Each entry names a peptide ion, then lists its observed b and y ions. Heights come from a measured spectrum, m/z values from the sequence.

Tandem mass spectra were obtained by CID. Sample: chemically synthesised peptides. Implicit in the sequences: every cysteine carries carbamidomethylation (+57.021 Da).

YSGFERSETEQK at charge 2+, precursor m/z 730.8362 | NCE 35
1) mz[251.103]=3 b2
2) mz[275.171]=12 y2
3) mz[308.124]=1 b3
4) mz[404.214]=2 y3
5) mz[439.222]=2 y7²⁺
6) mz[455.193]=2 b4
7) mz[503.744]=2 y8²⁺
8) mz[505.262]=24 y4
9) mz[577.278]=4 y9²⁺
10) mz[584.235]=5 b5
11) mz[593.754]=4 b10²⁺
12) mz[605.789]=19 y10²⁺
13) mz[634.304]=3 y5
14) mz[649.305]=20 y11²⁺
15) mz[657.784]=10 b11²⁺
16) mz[721.336]=52 y6
17) mz[740.336]=7 b6
18) mz[827.368]=4 b7
19) mz[877.437]=15 y7
20) mz[956.411]=46 b8
21) mz[1006.480]=8 y8
22) mz[1057.458]=18 b9
23) mz[1153.548]=2 y9
24) mz[1186.501]=100 b10
25) mz[1210.570]=7 y10
26) mz[1297.602]=5 y11
27) mz[1314.560]=43 b11

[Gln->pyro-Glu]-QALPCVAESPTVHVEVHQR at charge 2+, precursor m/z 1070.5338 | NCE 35
1) mz[303.178]=1 y2
2) mz[393.213]=3 b4
3) mz[440.236]=13 y3
4) mz[539.305]=18 y4
5) mz[552.799]=1 y9²⁺
6) mz[553.244]=6 b5
7) mz[601.325]=3 y10²⁺
8) mz[644.841]=16 y11²⁺
9) mz[652.312]=10 b6
10) mz[668.347]=29 y5
11) mz[709.363]=2 y12²⁺
12) mz[723.349]=9 b7
13) mz[744.881]=8 y13²⁺
14) mz[767.416]=23 y6
15) mz[794.416]=6 y14²⁺
16) mz[852.392]=4 b8
17) mz[874.431]=2 y15²⁺
18) mz[904.475]=88 y7
19) mz[922.957]=100 y16²⁺
20) mz[939.424]=5 b9
21) mz[979.499]=10 y17²⁺
22) mz[1003.543]=14 y8
23) mz[1015.018]=1 y18²⁺
24) mz[1104.591]=7 y9
25) mz[1201.644]=94 y10
26) mz[1288.676]=75 y11
27) mz[1373.652]=16 b13
28) mz[1417.718]=27 y12
29) mz[1472.720]=16 b14
30) mz[1488.755]=41 y13
31) mz[1587.824]=6 y14
32) mz[1601.763]=12 b15
33) mz[1700.831]=15 b16
34) mz[1747.854]=2 y15
35) mz[1837.890]=6 b17
36) mz[1965.949]=5 b18

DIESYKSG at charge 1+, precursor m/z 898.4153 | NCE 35
1) mz[291.166]=7 y3
2) mz[358.161]=7 b3
3) mz[445.193]=11 b4
4) mz[454.230]=7 y4
5) mz[541.262]=18 y5
6) mz[608.256]=17 b5
7) mz[670.304]=9 y6
8) mz[736.351]=7 b6
9) mz[783.388]=33 y7
10) mz[823.383]=100 b7

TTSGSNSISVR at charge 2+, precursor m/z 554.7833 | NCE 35
1) mz[175.119]=15 y1
2) mz[203.103]=25 b2
3) mz[274.187]=6 y2
4) mz[347.156]=2 b4
5) mz[361.219]=43 y3
6) mz[381.709]=1 y7²⁺
7) mz[410.220]=1 y8²⁺
8) mz[434.188]=2 b5
9) mz[453.736]=53 y9²⁺
10) mz[474.303]=13 y4
11) mz[504.259]=12 y10²⁺
12) mz[548.231]=3 b6
13) mz[561.336]=12 y5
14) mz[635.263]=3 b7
15) mz[675.378]=14 y6
16) mz[748.347]=7 b8
17) mz[762.410]=11 y7
18) mz[819.432]=21 y8
19) mz[835.379]=1 b9
20) mz[906.464]=100 y9
21) mz[934.448]=3 b10

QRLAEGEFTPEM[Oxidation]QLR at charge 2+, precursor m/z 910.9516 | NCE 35
1) mz[563.297]=25 y4
2) mz[598.331]=75 b5
3) mz[784.395]=50 b7
4) mz[789.392]=25 y6
5) mz[846.922]=25 y14²⁺
6) mz[1037.508]=50 y8
7) mz[1223.573]=100 y10
8) mz[1258.606]=75 b11

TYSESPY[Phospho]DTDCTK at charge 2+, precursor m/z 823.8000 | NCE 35
1) mz[265.118]=5 b2
2) mz[352.150]=2 b3
3) mz[408.191]=5 y3
4) mz[481.193]=5 b4
5) mz[491.665]=4 y7²⁺
6) mz[523.218]=5 y4
7) mz[540.191]=15 y8²⁺
8) mz[568.225]=13 b5
9) mz[583.707]=15 y9²⁺
10) mz[624.266]=7 y5
11) mz[648.229]=2 y10²⁺
12) mz[665.278]=4 b6
13) mz[691.745]=30 y11²⁺
14) mz[739.293]=3 y6
15) mz[773.276]=6 y12²⁺
16) mz[908.307]=2 b7
17) mz[982.322]=3 y7
18) mz[1023.334]=3 b8
19) mz[1079.375]=100 y8
20) mz[1124.382]=3 b9
21) mz[1166.407]=67 y9
22) mz[1239.409]=3 b10
23) mz[1295.450]=3 y10
24) mz[1382.482]=21 y11
25) mz[1399.440]=2 b11
26) mz[1500.487]=2 b12

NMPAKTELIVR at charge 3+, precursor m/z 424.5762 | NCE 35
1) mz[175.119]=21 y1
2) mz[194.139]=3 y3²⁺
3) mz[246.091]=3 b2
4) mz[250.681]=10 y4²⁺
5) mz[271.641]=4 b5²⁺
6) mz[274.187]=43 y2
7) mz[315.203]=6 y5²⁺
8) mz[322.165]=21 b6²⁺
9) mz[343.143]=2 b3
10) mz[365.727]=6 y6²⁺
11) mz[386.687]=59 b7²⁺
12) mz[387.271]=100 y3
13) mz[414.181]=2 b4
14) mz[429.774]=73 y7²⁺
15) mz[443.229]=39 b8²⁺
16) mz[465.293]=2 y8²⁺
17) mz[499.771]=14 b9²⁺
18) mz[500.355]=69 y4
19) mz[513.819]=16 y9²⁺
20) mz[542.276]=10 b5
21) mz[549.305]=5 b10²⁺
22) mz[579.339]=30 y10²⁺
23) mz[629.398]=10 y5
24) mz[643.323]=5 b6
25) mz[730.446]=4 y6
26) mz[772.366]=8 b7
27) mz[885.450]=3 b8

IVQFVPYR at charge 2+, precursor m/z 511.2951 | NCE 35
1) mz[175.119]=11 y1
2) mz[213.160]=23 b2
3) mz[338.182]=3 y2
4) mz[341.218]=36 b3
5) mz[405.219]=100 y6²⁺
6) mz[435.235]=93 y3
7) mz[454.753]=9 y7²⁺
8) mz[488.287]=32 b4
9) mz[534.303]=32 y4
10) mz[587.355]=44 b5
11) mz[681.372]=70 y5
12) mz[684.408]=1 b6
13) mz[809.430]=63 y6
14) mz[847.471]=6 b7
15) mz[908.499]=3 y7

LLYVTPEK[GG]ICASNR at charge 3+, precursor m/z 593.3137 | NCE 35
1) mz[227.175]=14 b2
2) mz[289.162]=1 y2
3) mz[304.134]=2 y5²⁺
4) mz[376.194]=4 y3
5) mz[390.239]=7 b3
6) mz[447.231]=9 y4
7) mz[481.745]=2 y7²⁺
8) mz[489.307]=6 b4
9) mz[529.798]=2 b8²⁺
10) mz[546.267]=2 y8²⁺
11) mz[586.340]=3 b9²⁺
12) mz[607.262]=10 y5
13) mz[645.317]=34 y10²⁺
14) mz[666.355]=4 b10²⁺
15) mz[687.408]=1 b6
16) mz[694.851]=29 y11²⁺
17) mz[701.874]=2 b11²⁺
18) mz[720.346]=4 y6
19) mz[745.390]=1 b12²⁺
20) mz[776.383]=100 y12²⁺
21) mz[816.450]=2 b7
22) mz[832.925]=9 y13²⁺
23) mz[962.484]=1 y7

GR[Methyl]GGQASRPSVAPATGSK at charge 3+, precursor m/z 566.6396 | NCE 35
1) mz[228.146]=3 b2
2) mz[234.145]=8 y2
3) mz[280.656]=2 y6²⁺
4) mz[285.167]=1 b3
5) mz[291.166]=11 y3
6) mz[314.662]=1 b7²⁺
7) mz[342.188]=1 b4
8) mz[392.214]=62 y4
9) mz[441.239]=2 b9²⁺
10) mz[457.751]=9 y10²⁺
11) mz[463.251]=3 y5
12) mz[470.247]=6 b5
13) mz[484.755]=5 b10²⁺
14) mz[534.289]=25 b11²⁺
15) mz[535.801]=5 y11²⁺
16) mz[541.284]=8 b6
17) mz[560.304]=100 y6
18) mz[569.807]=21 b12²⁺
19) mz[579.317]=2 y12²⁺
20) mz[614.836]=4 y13²⁺
21) mz[618.334]=5 b13²⁺
22) mz[628.316]=9 b7
23) mz[631.341]=12 y7
24) mz[653.852]=71 b14²⁺
25) mz[678.865]=3 y14²⁺
26) mz[704.376]=51 b15²⁺
27) mz[707.376]=7 y15²⁺
28) mz[730.409]=5 y8
29) mz[732.887]=54 b16²⁺
30) mz[735.887]=27 y16²⁺
31) mz[776.403]=61 b17²⁺
32) mz[784.417]=9 b8
33) mz[817.441]=3 y9
34) mz[914.494]=32 y10

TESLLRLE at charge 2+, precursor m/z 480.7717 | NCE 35
1) mz[148.060]=3 y1
2) mz[231.098]=43 b2
3) mz[261.145]=12 y2
4) mz[318.130]=8 b3
5) mz[350.703]=2 b6²⁺
6) mz[365.727]=1 y6²⁺
7) mz[407.245]=4 b7²⁺
8) mz[417.246]=19 y3
9) mz[431.214]=5 b4
10) mz[530.330]=26 y4
11) mz[544.298]=5 b5
12) mz[643.414]=11 y5
13) mz[700.399]=17 b6
14) mz[730.446]=100 y6
15) mz[813.483]=10 b7

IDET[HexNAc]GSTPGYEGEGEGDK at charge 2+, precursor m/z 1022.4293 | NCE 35
1) mz[319.161]=1 y3
2) mz[505.225]=6 y5
3) mz[691.289]=10 y7
4) mz[691.789]=3 y14²⁺
5) mz[820.332]=9 y8
6) mz[983.395]=2 y9
7) mz[1004.442]=4 b8
8) mz[1040.417]=3 y10
9) mz[1137.469]=100 y11
10) mz[1238.517]=16 y12
11) mz[1325.549]=5 y13
12) mz[1382.571]=8 y14